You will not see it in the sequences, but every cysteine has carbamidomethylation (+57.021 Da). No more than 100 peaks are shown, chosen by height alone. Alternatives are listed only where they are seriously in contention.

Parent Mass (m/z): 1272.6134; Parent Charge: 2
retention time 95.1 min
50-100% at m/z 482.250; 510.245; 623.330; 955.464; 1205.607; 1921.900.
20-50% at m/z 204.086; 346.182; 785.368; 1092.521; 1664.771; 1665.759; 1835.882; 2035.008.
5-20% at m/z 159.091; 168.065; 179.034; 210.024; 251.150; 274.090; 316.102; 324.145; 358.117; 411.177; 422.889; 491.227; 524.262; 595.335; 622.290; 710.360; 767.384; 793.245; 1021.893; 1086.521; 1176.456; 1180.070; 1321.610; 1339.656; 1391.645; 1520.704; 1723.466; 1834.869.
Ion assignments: 159.091 immonium W; 251.150 internal HL; 324.145 internal WH; 346.182 y3; 411.177 internal SWH; 482.250 a4; 510.245 b4; 524.262 internal SWHL; 595.335 a5; 622.290 y5; 623.330 b5; 710.360 b6; 767.384 b7; 955.464 y8; 1086.521 y20^2; 1092.521 y9; 1205.607 y10; 1321.610 b13-H2O; 1520.704 y13; 1664.771 y15; 1834.869 y17; 1835.882 y17 iso1; 1921.900 y18; 2035.008 y19
Peptide: VSWHLSGLGSEADIHGLYFEGNR - 0.99
Modified residues: none | Molecular formula: C114H166N32O35 | Calculated monoisotopic mass: 2543.2193 Da | Error: -2.8 ppm | Bonds covered: 12 of 22 | From protein: ferroxidase (cp, A0A1S3KL83)

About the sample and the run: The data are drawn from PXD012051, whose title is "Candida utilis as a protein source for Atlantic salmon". The sample analysed here came from Salmo salar. Conditions of this sample: material: blood plasma. Digestion enzyme: trypsin. Acquisition was done on Q Exactive.